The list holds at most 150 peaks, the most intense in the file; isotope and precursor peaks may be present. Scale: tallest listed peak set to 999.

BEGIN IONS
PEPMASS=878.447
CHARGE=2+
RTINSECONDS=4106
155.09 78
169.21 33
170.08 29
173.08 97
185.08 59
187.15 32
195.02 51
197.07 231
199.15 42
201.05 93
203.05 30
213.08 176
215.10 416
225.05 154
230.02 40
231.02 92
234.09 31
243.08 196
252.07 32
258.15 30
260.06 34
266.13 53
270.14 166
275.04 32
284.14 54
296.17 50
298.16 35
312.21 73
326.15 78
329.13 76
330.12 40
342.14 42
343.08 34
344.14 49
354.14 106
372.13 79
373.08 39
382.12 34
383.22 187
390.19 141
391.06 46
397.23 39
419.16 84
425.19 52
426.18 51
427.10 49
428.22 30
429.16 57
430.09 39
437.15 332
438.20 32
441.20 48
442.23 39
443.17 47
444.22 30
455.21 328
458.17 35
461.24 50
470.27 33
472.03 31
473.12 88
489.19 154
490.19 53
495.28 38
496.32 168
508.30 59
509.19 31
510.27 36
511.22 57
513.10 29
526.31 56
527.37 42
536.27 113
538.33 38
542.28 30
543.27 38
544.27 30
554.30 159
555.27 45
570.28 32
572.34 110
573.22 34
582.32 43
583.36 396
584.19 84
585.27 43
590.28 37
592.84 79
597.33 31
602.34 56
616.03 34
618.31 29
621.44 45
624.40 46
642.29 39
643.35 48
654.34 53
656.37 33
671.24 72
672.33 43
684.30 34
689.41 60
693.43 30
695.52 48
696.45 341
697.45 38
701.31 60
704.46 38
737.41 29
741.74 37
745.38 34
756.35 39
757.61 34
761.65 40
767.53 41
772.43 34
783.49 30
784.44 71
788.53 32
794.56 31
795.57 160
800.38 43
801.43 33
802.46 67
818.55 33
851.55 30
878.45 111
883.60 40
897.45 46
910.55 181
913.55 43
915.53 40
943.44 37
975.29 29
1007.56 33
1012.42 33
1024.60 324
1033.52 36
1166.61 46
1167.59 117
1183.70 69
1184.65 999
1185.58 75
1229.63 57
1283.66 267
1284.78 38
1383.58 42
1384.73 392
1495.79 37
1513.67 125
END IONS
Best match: ELETVC[Carbamidomethyl]NDVLSLLDK[Label:13C(6)15N(2)] 99%
Modified residues: carbamidomethylation on C6 and a heavy SILAC label on K15; Chemical formula: C68[13C]6H126N16[15N]2O28S; Bond coverage: 13 of 14; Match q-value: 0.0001; Protein match: 14-3-3 protein eta (YWHAH, Q04917); Protein positions: 92-106; Organism: Homo sapiens; Stretches of unproven order: E1-L2
Peak labels: 1184.65: y10 | 215.10: a2 | 583.36: y5 | 1384.73: y12 | 696.45: y6 | 455.21: b4-H2O | 1024.60: y9 | 1283.66: y11 | 243.08: b2 | 383.22: y3 | 910.55: y8 | 496.32: y4 | 270.14: y2 | 795.57: y7 | 554.30: b5-H2O | 225.05: b2-H2O | 1513.67: y13 | 1167.59: y10-NH3 | 572.34: b5 | 354.14: b3-H2O | 473.12: b4 | 584.19: y5 isotope | 372.13: b3 | 155.09: y1 | 1185.58: y10 isotope | 344.14: a3 | 1166.61: y10-H2O | 555.27: b5-H2O isotope | 1284.78: y11 isotope | 697.45: y6 isotope | 943.44: b8-H2O | 1495.79: y13-H2O | 573.22: b5 isotope | 1007.56: y9-NH3

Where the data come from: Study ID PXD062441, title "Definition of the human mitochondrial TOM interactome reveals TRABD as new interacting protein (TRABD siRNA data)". Organism(s): Homo sapiens. The study maps the human mitochondrial TOM complex interactome and identifies TRABD as a new interactor. In this dataset, HEK293 cells were treated with TRABD siRNA or non-targeting siRNA, SILAC labelled, and lysates were mixed to measure the effect of TRABD knockdown on the cellular proteome, in four biological replicates with a label switch. Proteolysis: trypsin. Instrument and fragmentation method: Orbitrap Ascend, HCD. Fragment masses are of low resolution, good to about 0.5 m/z.